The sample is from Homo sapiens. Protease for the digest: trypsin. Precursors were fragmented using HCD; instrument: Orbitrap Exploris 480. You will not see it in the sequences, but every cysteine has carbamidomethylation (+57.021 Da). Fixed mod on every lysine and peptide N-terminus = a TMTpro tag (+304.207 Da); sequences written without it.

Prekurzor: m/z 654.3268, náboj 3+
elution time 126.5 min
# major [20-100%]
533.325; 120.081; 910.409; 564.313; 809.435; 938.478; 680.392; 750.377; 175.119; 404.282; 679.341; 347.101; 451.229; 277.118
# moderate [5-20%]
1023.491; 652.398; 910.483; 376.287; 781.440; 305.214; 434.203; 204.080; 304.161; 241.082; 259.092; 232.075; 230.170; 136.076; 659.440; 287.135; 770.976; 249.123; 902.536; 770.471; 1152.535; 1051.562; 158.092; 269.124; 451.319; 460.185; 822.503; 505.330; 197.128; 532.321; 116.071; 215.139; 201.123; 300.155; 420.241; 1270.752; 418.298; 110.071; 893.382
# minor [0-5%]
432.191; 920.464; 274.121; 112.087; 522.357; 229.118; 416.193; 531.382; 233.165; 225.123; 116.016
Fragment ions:
  175.119 y1
  304.161 y2
  451.229 y3
  564.313 y4
  679.341 y5
  750.377 y6
  910.409 y7
  1023.491 y8
  1152.535 y9
  404.282 b1
  533.325 b2
  680.392 b3
  809.435 b4
  938.478 b5
  1051.562 b6
  158.092 y1-NH3
  287.135 y2-NH3
  434.203 y3-NH3
  893.382 y7-NH3
  920.464 b5-H2O
  376.287 a1
  505.330 a2
  652.398 a3
  781.440 a4
  910.483 a5
  201.123 internal-DL-CO
  204.080 internal-CA-CO
  229.118 internal-DL
  232.075 internal-CA
  241.082 internal-EE-H2O
  249.123 internal-EF-CO
  259.092 internal-EE
  274.121 internal-LC
  277.118 internal-EF
  300.155 internal-ADL
  347.101 internal-CAD
  460.185 internal-LCAD
  112.087 imm. R-NH3
  120.081 imm. F
  305.214 whole tag
Likeliest peptide: VEFEELCADLFER (0.99)
Modified residues: only the fixed ones | Molecular formula: C81[13C]7H134N18[15N]2O28S | Calculated monoisotopic mass: 1959.9573 Da | Matched intensity: 87% | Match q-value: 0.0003 | Protein match: Hypoxia up-regulated protein 1 (HYOU1, Q9Y4L1) | Protein's organism: Homo sapiens | Observed mass: 1959.959 Da | Order not shown by the fragments: none